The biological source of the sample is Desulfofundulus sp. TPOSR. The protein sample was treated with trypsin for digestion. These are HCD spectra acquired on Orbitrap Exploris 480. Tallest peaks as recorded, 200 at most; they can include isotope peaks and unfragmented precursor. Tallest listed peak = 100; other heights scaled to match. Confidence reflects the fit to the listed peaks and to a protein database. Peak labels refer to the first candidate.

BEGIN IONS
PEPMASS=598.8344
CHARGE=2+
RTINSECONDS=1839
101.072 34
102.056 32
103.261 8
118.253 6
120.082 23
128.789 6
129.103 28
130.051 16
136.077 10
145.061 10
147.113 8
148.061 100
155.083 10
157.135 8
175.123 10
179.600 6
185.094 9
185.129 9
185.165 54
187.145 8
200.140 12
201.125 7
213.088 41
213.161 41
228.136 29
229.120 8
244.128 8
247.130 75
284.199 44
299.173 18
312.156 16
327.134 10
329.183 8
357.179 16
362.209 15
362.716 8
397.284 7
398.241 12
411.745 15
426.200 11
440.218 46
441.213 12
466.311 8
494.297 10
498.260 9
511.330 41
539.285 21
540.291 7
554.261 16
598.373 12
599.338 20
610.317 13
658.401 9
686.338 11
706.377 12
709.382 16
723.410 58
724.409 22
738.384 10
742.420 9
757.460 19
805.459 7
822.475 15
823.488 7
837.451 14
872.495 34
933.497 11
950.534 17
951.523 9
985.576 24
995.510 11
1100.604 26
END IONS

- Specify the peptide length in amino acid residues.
  It has 11 residues.

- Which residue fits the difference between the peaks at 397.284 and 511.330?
  They sit 114.046 apart, and that matches asparagine (N) (residue mass 114.043).

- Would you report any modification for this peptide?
  No, there is none to report.

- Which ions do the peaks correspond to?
  y_1 at 148.061; y_2 at 247.130; y_6 at 686.338; b_2 at 213.161; b_3 at 284.199; b_4 at 397.284; b_5 at 511.330; b_7 at 723.410; b_8 at 822.475; b_9 at 950.534; y_1-H2O at 130.051; y_2-H2O at 229.120; y_3-H2O at 357.179; b_5-NH3 at 494.297; b_7-NH3 at 706.377; b_8-NH3 at 805.459; b_9-NH3 at 933.497; a_2 at 185.165; internal AL-CO at 157.135; internal PD-CO at 185.094; internal AL at 185.129; internal LN-CO at 200.140; internal PD at 213.088; internal LN at 228.136; internal ALN at 299.173; internal PDV at 312.156; internal NPD at 327.134; internal VALN at 398.241; internal NPDV at 426.200; internal LNPD at 440.218; internal PDVQV at 539.285; immonium Q at 101.072; immonium E at 102.056; internal PDVQV 13C at 540.291; b_7 13C at 724.409

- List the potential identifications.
  1. LVALNPDVQVE: 0.99